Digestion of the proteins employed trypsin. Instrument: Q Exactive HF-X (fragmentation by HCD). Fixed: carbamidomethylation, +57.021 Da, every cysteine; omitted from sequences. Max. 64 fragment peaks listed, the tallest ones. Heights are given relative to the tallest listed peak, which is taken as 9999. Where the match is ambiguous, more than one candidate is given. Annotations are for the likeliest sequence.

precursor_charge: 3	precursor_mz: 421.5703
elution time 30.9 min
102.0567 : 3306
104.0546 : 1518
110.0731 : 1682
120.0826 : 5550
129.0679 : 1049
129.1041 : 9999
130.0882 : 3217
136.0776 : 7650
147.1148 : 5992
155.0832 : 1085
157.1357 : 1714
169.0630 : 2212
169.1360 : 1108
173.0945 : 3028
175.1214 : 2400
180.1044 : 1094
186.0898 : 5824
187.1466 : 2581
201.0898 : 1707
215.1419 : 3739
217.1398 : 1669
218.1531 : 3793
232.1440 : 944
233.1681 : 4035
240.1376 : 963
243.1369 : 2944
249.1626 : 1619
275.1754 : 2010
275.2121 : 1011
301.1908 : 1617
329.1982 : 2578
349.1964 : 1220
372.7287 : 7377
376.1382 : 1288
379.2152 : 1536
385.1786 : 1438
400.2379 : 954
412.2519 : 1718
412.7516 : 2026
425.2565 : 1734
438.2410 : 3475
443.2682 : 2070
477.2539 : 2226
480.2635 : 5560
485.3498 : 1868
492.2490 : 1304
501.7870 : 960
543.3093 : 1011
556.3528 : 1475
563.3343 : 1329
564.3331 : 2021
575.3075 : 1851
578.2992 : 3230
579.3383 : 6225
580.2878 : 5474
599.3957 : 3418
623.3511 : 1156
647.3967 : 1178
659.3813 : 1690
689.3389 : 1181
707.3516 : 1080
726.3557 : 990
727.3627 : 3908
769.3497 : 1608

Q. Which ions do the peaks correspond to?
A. y1 +K (147.1148), y2 +A (218.1531), y3 +M (349.1964), y5 +GA (477.2539), y6 +T (578.2992), y7 +E (707.3516), b4 (443.2682), b5 +I (556.3528), y1-H2O (129.1041), y1-NH3 (130.0882), y7-H2O (689.3389), b4-H2O (425.2565), imm. E (102.0567), imm. M (104.0546)

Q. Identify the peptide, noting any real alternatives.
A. KNVTIETGAMAK [very high, 99%]